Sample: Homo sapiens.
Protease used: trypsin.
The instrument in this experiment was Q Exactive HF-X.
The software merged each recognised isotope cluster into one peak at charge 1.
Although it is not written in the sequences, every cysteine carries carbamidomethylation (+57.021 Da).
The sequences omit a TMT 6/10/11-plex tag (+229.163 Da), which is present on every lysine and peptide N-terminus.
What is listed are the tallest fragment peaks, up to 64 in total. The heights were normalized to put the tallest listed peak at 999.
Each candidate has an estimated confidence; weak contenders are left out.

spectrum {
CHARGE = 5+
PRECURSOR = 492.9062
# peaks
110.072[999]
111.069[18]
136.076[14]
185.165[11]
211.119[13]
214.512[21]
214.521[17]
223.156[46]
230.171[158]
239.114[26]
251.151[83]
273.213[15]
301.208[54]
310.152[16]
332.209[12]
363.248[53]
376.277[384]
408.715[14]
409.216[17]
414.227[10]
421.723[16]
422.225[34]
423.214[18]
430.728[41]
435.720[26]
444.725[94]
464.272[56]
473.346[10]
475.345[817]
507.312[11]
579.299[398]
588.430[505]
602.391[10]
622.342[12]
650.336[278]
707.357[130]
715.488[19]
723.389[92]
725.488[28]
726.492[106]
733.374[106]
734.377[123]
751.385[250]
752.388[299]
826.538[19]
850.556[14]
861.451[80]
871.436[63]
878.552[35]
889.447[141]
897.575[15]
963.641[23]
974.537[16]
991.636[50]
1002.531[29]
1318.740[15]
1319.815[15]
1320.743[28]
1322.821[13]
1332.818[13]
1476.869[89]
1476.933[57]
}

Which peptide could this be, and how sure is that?
#1 QKYLHEEEKIVK [confident, 99%]

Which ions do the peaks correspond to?
immonium H: 110.072
y2: 475.345
y3: 588.430
y1: 376.277
cleaved tag: 230.171
internal-LH: 251.151
b4: 991.636
internal-LH-CO: 223.156
b3: 878.552
a4: 963.641
b2: 715.488
a3: 850.556
immonium Y: 136.076
y7: 1332.818
y6 2+: 602.391
y4 2+: 473.346